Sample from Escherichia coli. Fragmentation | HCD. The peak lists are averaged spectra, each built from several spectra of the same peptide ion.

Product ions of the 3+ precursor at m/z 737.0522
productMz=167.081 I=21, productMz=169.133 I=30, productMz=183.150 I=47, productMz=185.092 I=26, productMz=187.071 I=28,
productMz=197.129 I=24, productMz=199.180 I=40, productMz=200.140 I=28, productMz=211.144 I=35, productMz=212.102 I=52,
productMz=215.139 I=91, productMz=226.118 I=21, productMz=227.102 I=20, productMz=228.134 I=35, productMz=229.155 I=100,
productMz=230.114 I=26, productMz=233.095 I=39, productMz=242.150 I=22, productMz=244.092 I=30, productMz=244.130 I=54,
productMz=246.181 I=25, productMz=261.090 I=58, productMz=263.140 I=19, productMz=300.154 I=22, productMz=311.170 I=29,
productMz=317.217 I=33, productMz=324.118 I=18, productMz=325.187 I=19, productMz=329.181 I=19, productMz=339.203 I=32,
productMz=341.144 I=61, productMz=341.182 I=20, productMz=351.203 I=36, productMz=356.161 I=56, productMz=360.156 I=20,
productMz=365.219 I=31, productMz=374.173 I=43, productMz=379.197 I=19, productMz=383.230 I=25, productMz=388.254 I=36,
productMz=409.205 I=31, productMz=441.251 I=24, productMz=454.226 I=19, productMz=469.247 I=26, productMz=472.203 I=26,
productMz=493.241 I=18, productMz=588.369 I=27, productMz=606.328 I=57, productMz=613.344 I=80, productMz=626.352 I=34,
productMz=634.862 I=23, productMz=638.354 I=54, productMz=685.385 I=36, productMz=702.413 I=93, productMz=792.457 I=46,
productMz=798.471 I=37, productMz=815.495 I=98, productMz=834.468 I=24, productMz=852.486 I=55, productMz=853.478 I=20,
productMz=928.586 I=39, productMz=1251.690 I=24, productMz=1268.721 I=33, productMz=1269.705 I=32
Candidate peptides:
1) E(-18.01)MLIADGIDPN(+0.98)ELLNSLAAVK	confident
Modifications: cyclisation to pyroglutamate on E1 and deamidation on N11
Monoisotopic mass: 2208.1348 Da
Share of listed intensity explained: 34%
Bonds covered: 10 of 20
Taxon: Escherichia coli
Stretches of unproven order: E1-L3, A5-D9, P10-E12, S16-L17, V20-K21
Annotated peaks:
229.155 y2-NH3
242.150 internal AAV
244.092 internal ADG
246.181 y2
300.154 internal IAD
317.217 y3
356.161 b3
388.254 y4
441.251 a4
469.247 b4
588.369 y6
626.352 y12-H2O 2+
685.385 y7-NH3
702.413 y7
798.471 y8-NH3
815.495 y8
928.586 y9
1251.690 y12-H2O
1269.705 y12